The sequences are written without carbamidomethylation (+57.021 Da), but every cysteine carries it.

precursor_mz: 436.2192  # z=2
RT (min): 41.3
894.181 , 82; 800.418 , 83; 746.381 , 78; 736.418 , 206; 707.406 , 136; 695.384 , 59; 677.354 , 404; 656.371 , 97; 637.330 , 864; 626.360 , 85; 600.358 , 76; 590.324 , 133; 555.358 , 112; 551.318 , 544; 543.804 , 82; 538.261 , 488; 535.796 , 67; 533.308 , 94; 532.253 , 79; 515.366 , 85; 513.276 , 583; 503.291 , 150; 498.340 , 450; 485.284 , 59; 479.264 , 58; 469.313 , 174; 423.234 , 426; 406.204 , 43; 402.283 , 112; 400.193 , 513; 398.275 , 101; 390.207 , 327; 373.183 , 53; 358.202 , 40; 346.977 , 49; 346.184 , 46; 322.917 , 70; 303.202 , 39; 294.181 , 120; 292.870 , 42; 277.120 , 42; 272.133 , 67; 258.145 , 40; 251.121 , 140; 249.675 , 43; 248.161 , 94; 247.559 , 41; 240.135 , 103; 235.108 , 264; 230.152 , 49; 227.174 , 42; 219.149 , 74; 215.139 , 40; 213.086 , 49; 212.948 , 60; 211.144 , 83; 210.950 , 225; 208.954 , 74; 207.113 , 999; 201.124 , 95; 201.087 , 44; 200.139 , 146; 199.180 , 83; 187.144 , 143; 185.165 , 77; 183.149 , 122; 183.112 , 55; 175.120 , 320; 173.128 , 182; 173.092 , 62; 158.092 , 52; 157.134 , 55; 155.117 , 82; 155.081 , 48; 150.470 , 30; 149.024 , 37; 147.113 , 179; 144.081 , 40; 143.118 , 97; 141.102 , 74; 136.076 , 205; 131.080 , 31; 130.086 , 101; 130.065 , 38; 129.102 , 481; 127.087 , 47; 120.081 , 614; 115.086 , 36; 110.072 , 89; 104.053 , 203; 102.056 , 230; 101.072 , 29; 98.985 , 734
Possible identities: {"SFVDTFR": 0.90}
PTMs: none | Chemical formula: C40H58N10O12 | Precursor mass error: +0.3 ppm | Intensity explained: 28% | Bonds covered: 4 of 6 | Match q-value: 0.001 | Protein's organism: Candida albicans | Order taken from the database: S1-F2, T5-F6
Fragment matches: 207.11 is a2, 637.33 is y5, 120.08 is imm F, 538.26 is y4, 423.23 is y3, 175.12 is y1, 235.11 is b2, 158.09 is y1-17, 406.20 is y3-17

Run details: Sampled organism(s): Candida albicans. Protease for the digest: trypsin. The instrument in this experiment was Q Exactive.